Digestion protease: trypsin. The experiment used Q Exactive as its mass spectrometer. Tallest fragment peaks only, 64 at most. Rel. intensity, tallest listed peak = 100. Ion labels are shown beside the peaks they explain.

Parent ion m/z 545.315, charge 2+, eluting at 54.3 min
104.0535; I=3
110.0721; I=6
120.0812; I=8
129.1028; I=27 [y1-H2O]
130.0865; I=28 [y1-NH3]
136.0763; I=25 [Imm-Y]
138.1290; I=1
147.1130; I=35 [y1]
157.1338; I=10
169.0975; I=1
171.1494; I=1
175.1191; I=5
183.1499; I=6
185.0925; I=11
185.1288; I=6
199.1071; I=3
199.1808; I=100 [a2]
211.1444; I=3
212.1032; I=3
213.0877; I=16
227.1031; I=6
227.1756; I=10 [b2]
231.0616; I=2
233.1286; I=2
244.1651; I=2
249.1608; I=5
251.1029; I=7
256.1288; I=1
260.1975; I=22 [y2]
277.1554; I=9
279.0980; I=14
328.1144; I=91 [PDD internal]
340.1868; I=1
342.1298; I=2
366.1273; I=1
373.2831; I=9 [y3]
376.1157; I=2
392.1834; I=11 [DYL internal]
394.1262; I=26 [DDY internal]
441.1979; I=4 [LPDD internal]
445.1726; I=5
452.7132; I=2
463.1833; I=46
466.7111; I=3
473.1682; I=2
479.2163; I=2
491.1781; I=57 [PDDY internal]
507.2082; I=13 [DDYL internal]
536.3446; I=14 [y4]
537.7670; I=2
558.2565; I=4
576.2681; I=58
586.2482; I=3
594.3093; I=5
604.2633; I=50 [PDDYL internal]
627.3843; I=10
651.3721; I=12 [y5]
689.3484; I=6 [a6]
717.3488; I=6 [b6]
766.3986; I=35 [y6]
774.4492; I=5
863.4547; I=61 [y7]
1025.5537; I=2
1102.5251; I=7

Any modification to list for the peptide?
The answer is no.

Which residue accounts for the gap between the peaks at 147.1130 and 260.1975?
Here the gap is 113.0845, a match for leucine or isoleucine (L/I) with its residue mass of 113.0841.

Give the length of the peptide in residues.
Peptide length = 9 residues.

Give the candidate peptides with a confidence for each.
LLPDDYLIK (secure, 99%)

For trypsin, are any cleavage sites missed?
None present.

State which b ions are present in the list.
b2 and b6.

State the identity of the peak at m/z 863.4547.
For m/z 863.4547, the assignment is y7: the last 7 residues (PDDYLIK), charge 1+.